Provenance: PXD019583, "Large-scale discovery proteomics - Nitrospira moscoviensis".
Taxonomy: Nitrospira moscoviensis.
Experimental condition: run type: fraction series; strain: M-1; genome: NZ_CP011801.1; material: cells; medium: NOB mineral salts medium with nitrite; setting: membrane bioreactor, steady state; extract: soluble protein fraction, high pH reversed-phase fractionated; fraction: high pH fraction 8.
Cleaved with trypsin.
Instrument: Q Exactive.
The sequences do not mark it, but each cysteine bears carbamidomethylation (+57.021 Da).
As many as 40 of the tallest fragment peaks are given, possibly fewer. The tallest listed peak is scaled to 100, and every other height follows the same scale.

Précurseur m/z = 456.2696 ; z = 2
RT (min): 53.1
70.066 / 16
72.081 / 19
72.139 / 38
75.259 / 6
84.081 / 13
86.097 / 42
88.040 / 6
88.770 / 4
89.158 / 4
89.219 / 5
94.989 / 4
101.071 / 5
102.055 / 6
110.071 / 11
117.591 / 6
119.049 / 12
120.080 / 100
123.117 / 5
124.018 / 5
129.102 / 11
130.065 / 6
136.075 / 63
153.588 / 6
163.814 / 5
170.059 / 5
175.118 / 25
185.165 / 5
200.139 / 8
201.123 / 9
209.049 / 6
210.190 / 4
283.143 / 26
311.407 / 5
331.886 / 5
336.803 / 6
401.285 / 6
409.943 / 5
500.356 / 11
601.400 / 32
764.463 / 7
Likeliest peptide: FYTVILR 0.99
Molecular formula: C45H70N10O10; Theoretical neutral mass: 910.5276 Da; Intensity explained: 61%; Bonds covered: 5 of 6; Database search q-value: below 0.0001; Source protein: histidine kinase (NITMOv2_3991, A0A0K2GHE1); Location: 264-270
Marked peaks:
  72.08 imm(V)
  86.10 imm(L/I)
  120.08 imm(F)
  136.08 imm(Y)
  175.12 y1+
  201.12 internal-TV
  283.14 a2+
  401.29 y3+
  500.36 y4+
  601.40 y5+
  764.46 y6+